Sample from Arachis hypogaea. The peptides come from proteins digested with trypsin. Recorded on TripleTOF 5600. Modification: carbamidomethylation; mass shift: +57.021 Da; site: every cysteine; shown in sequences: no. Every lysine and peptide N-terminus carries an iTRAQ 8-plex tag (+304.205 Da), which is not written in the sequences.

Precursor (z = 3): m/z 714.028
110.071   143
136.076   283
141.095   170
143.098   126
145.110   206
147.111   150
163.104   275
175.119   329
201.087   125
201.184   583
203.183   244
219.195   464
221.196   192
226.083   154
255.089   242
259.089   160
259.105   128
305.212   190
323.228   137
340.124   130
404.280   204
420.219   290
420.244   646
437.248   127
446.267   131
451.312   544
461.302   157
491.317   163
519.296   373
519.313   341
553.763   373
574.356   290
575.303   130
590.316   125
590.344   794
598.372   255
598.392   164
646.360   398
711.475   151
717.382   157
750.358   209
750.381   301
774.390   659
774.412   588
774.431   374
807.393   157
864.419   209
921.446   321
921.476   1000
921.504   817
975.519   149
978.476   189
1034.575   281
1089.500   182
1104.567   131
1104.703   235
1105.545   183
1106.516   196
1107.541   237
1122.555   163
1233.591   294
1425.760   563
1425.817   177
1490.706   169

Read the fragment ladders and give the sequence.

Precursor m/z = 714.028, charge = 3+, neutral mass = 2139.062 Da.

y-ion ladder, read starting at the C-terminus, from H2O plus a proton (19.018):
y1 175.119: +156.101 = R
y? 446.267: +271.148 = tentatively D + R, order unknown
y? 575.303: +129.036 = E
y? 646.360: +71.057 = A
y? 717.382: +71.022 = A
y? 774.412: +57.030 = G
y? 921.476: +147.064 = F
y? 1034.575: +113.099 = L/I
Step from the last y ion to MH+: 1105.49 = a gap (residues unknown)

Here is the b series, read from the N-terminus and starting from a proton (1.007):
b1 420.244: +419.237 = D with the terminal +304.21
b2 519.313: +99.069 = V
b3 590.344: +71.031 = A
b4 750.381: +160.037 = C(+57.02)
b5 807.393: +57.012 = G
b6 864.419: +57.026 = G
b7 978.476: +114.057 = N
b8 1106.516: +128.040 = Q

These singly charged ions give only part of the sequence: DVACGGNQLFGAAE[gap 271.148]R. Read L as L or I.

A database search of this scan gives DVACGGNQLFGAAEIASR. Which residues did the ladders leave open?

Gap 271.148 -> IAS (271.153)
Calculated mass 2139.069 Da; observed 2139.062 Da.

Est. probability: 0.99
Matched peaks:
* 921.476 = y(9)
* 590.344 = b(3)
* 420.244 = b(1)
* 774.412 = y(8)
* 646.360 = y(6)
* 519.313 = b(2)
* 175.119 = y(1)
* 750.381 = b(4)
* 1034.575 = y(10)
* 864.419 = b(6)
* 1106.516 = b(8)
* 305.212 = tag ion
* 978.476 = b(7)
* 1089.500 = b(8)-NH3
* 491.317 = a(2)
* 717.382 = y(7)
* 807.393 = b(5)
* 446.267 = y(4)
* 575.303 = y(5)